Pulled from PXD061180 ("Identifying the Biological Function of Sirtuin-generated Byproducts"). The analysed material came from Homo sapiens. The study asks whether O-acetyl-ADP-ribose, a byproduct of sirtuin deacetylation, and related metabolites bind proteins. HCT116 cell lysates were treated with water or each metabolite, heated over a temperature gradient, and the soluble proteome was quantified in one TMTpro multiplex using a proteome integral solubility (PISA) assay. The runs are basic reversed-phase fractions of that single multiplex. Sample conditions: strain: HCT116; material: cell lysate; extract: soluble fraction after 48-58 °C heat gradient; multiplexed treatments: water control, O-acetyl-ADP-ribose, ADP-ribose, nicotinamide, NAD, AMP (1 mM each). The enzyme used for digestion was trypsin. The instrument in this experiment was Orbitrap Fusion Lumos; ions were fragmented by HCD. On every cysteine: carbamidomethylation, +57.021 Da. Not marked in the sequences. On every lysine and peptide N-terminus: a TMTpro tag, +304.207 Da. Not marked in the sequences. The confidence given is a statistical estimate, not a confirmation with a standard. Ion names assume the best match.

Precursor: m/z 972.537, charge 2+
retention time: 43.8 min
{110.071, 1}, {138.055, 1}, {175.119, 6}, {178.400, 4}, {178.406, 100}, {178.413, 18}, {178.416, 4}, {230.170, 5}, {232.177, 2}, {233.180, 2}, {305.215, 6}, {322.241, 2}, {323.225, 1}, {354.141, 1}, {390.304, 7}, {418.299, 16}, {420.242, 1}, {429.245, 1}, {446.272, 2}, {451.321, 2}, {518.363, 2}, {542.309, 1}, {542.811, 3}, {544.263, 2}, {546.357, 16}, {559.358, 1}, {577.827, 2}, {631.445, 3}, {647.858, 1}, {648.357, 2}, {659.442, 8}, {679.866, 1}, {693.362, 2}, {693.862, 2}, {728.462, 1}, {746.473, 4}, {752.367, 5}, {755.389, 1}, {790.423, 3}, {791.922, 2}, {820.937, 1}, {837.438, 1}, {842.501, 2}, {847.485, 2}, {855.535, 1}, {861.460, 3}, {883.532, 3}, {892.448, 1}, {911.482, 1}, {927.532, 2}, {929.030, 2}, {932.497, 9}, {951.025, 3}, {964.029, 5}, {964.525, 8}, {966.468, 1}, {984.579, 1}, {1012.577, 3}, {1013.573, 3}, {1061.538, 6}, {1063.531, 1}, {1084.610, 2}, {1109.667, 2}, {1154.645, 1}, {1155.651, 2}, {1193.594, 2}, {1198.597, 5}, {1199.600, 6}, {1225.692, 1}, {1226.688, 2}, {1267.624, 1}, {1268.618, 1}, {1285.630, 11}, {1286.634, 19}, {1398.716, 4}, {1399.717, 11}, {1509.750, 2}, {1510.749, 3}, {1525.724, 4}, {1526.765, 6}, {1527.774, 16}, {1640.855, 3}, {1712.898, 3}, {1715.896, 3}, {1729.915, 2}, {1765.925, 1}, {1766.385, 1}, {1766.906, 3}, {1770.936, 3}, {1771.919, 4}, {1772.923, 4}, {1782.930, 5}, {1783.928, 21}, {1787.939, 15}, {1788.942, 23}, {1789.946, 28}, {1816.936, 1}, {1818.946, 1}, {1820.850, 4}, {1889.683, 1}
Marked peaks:
175.12 → y1
446.27 → y4
559.36 → y5
790.42 → y7
861.46 → y8
932.50 → y9
1061.54 → y10
1198.60 → y11
1285.63 → y12
1398.72 → y13
1526.77 → y14
418.30 → b1
546.36 → b2
659.44 → b3
746.47 → b4
883.53 → b5
1012.58 → b6
542.31 → b7^2
1154.65 → b8
577.83 → b8^2
1225.69 → b9
693.36 → b10^2
429.25 → y4-NH3
1267.62 → y12-H2O
1509.75 → y14-NH3
728.46 → b4-H2O
791.92 → b12-NH3^2
390.30 → a1
518.36 → a2
631.45 → a3
855.54 → a5
984.58 → a6
964.03 → prec-NH3^2
354.14 → int. SHE
110.07 → H immonium
305.22 → intact tag
693.86 → b10^2 iso1
964.53 → prec-NH3^2 iso1
1013.57 → b6 iso1
1199.60 → y11 iso1
1268.62 → y12-H2O iso1
ID: LQISHEAAACITGLR - near certain, 99%
PTMs: only the fixed ones
Chemical formula: C77[13C]7H143N23[15N]2O25S
Calculated mass: 1943.0583 Da
Bonds covered: 12 of 14
Organism: Homo sapiens
Observed mass: 1943.059 Da